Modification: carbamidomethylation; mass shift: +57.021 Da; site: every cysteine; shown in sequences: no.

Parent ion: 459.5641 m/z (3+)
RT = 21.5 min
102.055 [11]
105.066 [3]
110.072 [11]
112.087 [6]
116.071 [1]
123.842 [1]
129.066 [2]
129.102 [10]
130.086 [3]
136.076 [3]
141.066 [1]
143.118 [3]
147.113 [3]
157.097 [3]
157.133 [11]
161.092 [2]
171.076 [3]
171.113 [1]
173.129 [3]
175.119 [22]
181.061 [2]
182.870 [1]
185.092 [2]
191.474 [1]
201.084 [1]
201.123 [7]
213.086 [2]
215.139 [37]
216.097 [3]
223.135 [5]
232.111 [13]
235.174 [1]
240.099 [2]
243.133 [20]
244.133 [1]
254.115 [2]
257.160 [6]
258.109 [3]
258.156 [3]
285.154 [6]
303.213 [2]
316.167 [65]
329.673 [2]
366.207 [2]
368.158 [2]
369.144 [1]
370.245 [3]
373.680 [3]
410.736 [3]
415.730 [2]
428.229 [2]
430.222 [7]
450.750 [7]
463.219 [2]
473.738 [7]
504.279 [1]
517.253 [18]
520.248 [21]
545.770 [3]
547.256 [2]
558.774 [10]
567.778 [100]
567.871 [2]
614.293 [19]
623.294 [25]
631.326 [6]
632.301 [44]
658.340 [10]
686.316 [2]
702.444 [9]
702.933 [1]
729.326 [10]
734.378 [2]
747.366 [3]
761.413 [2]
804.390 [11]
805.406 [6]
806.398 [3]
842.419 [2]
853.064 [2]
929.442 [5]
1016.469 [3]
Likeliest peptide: IETSSLDGENRR [high, 99%]
Precursor mass error: +0.9 ppm
Intensity explained: 63%
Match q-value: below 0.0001
Observed mass: 1375.670 Da
Residues the ladder does not order: G8-E9, N10-R11
Annotated peaks: 175.119: y1; 223.135: y3(2+); 316.167: y5(2+); 373.680: y6(2+); 430.222: y7(2+); 473.738: y8(2+); 517.253: y9(2+); 567.778: y10(2+); 632.301: y11(2+); 243.133: b2; 631.326: b6; 729.326: y6-17; 929.442: y8-17; 1016.469: y9-17; 558.774: y10-18(2+); 623.294: y11-18(2+); 215.139: a2; 173.129: int. SL-28; 201.123: int. SL; 102.055: immonium E; 112.087: immonium R-17

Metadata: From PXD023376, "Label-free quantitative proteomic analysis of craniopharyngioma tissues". The sample was taken from Homo sapiens. Recorded for this sample: material: tumor tissue; clinical group: papillary craniopharyngioma. Enzyme: trypsin. Setup: Q Exactive Plus, HCD.